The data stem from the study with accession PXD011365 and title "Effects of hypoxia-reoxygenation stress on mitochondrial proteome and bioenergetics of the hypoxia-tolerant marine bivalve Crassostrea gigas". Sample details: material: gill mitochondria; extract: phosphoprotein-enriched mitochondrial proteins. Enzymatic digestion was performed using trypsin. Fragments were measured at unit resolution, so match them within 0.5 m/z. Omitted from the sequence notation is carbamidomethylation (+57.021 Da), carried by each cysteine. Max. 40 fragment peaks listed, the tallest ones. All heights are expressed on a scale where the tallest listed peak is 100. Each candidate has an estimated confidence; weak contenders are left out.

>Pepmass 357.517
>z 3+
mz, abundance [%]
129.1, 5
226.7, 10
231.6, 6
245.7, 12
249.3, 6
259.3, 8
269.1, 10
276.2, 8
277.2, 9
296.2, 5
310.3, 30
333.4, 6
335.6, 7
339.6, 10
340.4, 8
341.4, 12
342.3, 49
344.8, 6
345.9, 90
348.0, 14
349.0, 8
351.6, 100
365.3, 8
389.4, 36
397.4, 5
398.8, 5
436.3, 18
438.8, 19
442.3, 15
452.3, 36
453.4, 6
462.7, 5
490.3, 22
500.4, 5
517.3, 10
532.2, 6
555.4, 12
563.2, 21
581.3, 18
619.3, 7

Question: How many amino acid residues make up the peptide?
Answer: Residue count: 9.

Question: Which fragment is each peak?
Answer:
  365.3 y3
  452.3 y4
  226.7 y4^2+
  581.3 y5
  490.3 b4
  245.7 b4^2+
  619.3 b5
  310.3 b5^2+
  129.1 y1-H2O
  341.4 b3-H2O
  351.6 prec-H2O^3+
  453.4 y4 13C

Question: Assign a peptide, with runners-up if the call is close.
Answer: KMVMESFAK
How sure: 0.98
Competing matches: none close

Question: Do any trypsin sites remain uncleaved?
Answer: 1 (after K1).